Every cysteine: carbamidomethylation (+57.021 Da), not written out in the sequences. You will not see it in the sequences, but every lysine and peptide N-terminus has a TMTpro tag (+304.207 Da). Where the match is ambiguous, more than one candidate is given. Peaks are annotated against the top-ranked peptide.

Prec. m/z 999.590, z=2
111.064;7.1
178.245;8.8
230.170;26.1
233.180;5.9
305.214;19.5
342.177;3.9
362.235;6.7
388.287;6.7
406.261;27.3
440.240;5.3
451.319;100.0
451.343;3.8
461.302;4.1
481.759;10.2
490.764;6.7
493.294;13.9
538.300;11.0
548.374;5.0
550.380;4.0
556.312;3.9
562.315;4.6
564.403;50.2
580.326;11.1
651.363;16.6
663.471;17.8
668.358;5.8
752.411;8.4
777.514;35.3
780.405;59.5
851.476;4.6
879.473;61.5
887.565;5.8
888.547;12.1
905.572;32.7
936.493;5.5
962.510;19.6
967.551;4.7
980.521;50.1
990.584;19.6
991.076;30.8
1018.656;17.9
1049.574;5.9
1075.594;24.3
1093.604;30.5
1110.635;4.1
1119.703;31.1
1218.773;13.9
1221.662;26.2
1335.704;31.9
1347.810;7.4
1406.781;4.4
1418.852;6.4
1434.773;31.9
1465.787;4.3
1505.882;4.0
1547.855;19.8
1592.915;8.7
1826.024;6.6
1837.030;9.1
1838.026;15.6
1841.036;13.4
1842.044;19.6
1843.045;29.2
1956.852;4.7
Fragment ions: y1 = 451.319; y2 = 564.403; y3 = 663.471; y4 = 777.514; y5 = 905.572; y6 = 1018.656; y7 = 1119.703; y8 = 1218.773; y9 = 1347.810; y10 = 1418.852; y11 = 1505.882; y12 = 1592.915; b1 = 406.261; b2 = 493.294; b3 = 580.326; b4 = 651.363; b5 = 780.405; b6 = 879.473; b7 = 980.521; b8 = 1093.604; b9 = 1221.662; b10 = 1335.704; b11 = 1434.773; b12 = 1547.855; y5-NH3 = 888.547; b3-H2O = 562.315; b7-H2O = 962.510; b8-H2O = 1075.594; a5 = 752.411; a6 = 851.476; a11 = 1406.781; precursor-H2O++ = 990.584; precursor-NH3++ = 991.076; int(QNV) = 342.177; tag ion = 305.214
Candidate peptides:
1) TSSAEVTIQNVIK: almost certain
Modifications: only the fixed ones; Chemical formula: C75[13C]14H154N18[15N]4O28; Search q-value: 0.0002; Organism: Homo sapiens; Neutral mass: 1997.165 Da

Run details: The specimen is from Homo sapiens. The digesting enzyme was trypsin. Fragmentation was carried out by HCD, with Orbitrap Fusion Lumos as the instrument.